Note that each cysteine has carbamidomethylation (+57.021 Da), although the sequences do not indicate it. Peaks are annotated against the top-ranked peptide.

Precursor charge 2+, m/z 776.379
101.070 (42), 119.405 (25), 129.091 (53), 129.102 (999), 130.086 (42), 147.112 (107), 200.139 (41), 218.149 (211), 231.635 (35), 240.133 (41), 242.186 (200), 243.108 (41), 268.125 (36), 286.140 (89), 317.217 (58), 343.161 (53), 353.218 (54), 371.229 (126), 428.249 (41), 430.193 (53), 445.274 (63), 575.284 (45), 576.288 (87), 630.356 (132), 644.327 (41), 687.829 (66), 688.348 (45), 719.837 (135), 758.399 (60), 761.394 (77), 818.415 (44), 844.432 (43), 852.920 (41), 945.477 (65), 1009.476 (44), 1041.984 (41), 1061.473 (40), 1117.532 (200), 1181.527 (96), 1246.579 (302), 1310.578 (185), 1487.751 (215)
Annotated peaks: 147.112 -> y(1) +K; 218.149 -> y(2) +A; 317.217 -> y(3) +V; 445.274 -> y(4) +Q; 630.356 -> y(6) +GQ; 761.394 -> y(7) +M; 1009.476 -> y(9) +TM(+15.99); 1181.527 -> y(11) +GD; 1310.578 -> y(12) +E; 719.837 -> y(13)^2+ +K; 242.186 -> b(2) +LK; 371.229 -> b(3) +E; 428.249 -> b(4) +G; 644.327 -> b(6) +DT; 129.102 -> y(1)-H2O; 130.086 -> y(1)-NH3; 200.139 -> y(2)-H2O; 844.432 -> y(8)-CH4SO; 945.477 -> y(9)-CH4SO; 1117.532 -> y(11)-CH4SO; 1246.579 -> y(12)-CH4SO; 353.218 -> b(3)-H2O; 430.193 -> int(KEGD); 101.070 -> imm Q
Candidates: {"LKEGDTM(+15.99)MGQQVAK": "good, 90%", "LKEGDTMM(+15.99)GQQVAK": "speculative, 5%"}
The peaks do not settle the modification site.
Mods: oxidation on M7 | Formula: C63H110N18O23S2 | Share of listed intensity explained: 76% | Bond coverage: 12 of 13 | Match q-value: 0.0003 | Residues the ladder does not order: G9-Q10

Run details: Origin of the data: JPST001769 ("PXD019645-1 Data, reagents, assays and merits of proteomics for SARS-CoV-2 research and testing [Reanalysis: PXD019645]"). The protease used was trypsin. The measurements were made on Orbitrap Fusion Lumos.